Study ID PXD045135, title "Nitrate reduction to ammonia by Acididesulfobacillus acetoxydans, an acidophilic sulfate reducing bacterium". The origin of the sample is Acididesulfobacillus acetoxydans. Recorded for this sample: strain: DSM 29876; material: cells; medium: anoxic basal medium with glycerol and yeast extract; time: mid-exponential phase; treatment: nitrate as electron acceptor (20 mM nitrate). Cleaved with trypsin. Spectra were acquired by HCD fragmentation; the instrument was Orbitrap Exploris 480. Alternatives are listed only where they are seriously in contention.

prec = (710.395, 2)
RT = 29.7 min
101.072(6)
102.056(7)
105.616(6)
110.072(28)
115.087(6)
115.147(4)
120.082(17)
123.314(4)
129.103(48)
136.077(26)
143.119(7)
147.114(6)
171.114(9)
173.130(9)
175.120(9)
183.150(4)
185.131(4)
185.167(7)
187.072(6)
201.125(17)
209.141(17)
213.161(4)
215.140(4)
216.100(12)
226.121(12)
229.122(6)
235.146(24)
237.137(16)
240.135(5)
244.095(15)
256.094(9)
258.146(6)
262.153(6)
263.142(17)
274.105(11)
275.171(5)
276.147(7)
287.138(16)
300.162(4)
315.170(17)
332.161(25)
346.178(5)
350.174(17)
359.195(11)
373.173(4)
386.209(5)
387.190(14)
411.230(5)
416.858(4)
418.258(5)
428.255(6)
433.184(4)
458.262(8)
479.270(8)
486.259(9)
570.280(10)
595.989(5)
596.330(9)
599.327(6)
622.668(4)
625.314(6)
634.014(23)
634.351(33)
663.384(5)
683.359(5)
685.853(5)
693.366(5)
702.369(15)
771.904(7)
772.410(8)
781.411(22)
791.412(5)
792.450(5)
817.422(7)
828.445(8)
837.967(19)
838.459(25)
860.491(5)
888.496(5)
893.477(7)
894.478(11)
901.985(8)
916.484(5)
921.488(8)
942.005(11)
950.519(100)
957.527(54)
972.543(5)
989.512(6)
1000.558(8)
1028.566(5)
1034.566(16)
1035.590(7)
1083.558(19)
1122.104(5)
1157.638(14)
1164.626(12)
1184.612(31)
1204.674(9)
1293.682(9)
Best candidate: VYSLPELTEIQK - 90%
Backbone bonds with an ion: 5 of 11
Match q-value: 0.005
Neutral mass: 1418.775 Da
Residues whose order the peaks leave open: V1-Y2, P5-I10
Fragment matches:
imm(Q)	101.072
imm(E)	102.056
y1-H2O	129.103
imm(Y)	136.077
y1	147.114
a2	235.146
y2-NH3	258.146
b2	263.142
y2	275.171
b3-H2O	332.161
b3	350.174
y8++	479.270
y8	957.527
y10	1157.638